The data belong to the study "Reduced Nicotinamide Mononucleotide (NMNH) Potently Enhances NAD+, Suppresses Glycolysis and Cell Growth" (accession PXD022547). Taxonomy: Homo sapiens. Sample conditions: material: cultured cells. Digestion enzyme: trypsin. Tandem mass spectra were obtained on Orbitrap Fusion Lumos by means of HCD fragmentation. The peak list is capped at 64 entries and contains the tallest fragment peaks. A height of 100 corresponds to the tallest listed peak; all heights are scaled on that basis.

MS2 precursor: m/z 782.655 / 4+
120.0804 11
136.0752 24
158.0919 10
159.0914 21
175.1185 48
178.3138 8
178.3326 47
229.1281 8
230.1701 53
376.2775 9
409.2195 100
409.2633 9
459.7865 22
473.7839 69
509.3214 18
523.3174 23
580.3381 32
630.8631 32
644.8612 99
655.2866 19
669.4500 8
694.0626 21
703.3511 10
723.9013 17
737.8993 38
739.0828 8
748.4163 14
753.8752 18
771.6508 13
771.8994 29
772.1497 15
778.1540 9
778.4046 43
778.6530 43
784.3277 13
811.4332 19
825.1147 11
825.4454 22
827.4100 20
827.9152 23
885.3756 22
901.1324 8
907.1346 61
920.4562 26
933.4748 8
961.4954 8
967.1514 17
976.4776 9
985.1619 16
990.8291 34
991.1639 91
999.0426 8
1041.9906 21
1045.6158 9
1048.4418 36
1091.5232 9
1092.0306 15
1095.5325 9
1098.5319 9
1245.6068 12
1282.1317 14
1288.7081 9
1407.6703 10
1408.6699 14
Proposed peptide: (tmt)-TK(tmt)EEVNEWFTK(tmt)YTEMDYAR
Estimated confidence: near certain
PTMs: a TMT 6/10/11-plex tag on the N-terminus, a TMT 6/10/11-plex tag on K2 and a TMT 6/10/11-plex tag on K11
Molecular formula: C133[13C]12H218N29[15N]3O42S
Matched intensity: 69%
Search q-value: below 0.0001
Protein match: mRNA turnover protein 4 homolog (MRTO4, Q9UKD2)
Protein's organism: Homo sapiens
What each peak is: 120.0804 [Imm-F], 136.0752 [Imm-Y], 158.0919 [y1-NH3], 159.0914 [Imm-W], 175.1185 [y1], 229.1281 [y2-NH3], 230.1701 [whole tag], 409.2195 [y3], 409.2633 [b3 2+], 473.7839 [b4 2+], 523.3174 [b5 2+], 580.3381 [b6 2+], 644.8612 [b7 2+], 655.2866 [y5], 694.0626 [b11 3+], 703.3511 [y9 2+], 737.8993 [b8 2+], 748.4163 [b12 3+], 753.8752 [y10 2+], 778.1540 [parent-H2O 4+], 778.4046 [parent-NH3 4+], 778.6530 [parent-NH3 4+ iso1], 784.3277 [y6], 811.4332 [b9 2+], 825.1147 [b14 3+], 825.4454 [b14 3+ iso1], 827.4100 [y11 2+], 827.9152 [y11 2+ iso1], 885.3756 [y7], 907.1346 [b16 3+], 920.4562 [y12 2+], 961.4954 [b17 3+], 985.1619 [b18 3+], 1041.9906 [y14 2+], 1045.6158 [b5], 1048.4418 [y8], 1091.5232 [y15 2+], 1092.0306 [y15 2+ iso1], 1288.7081 [b7]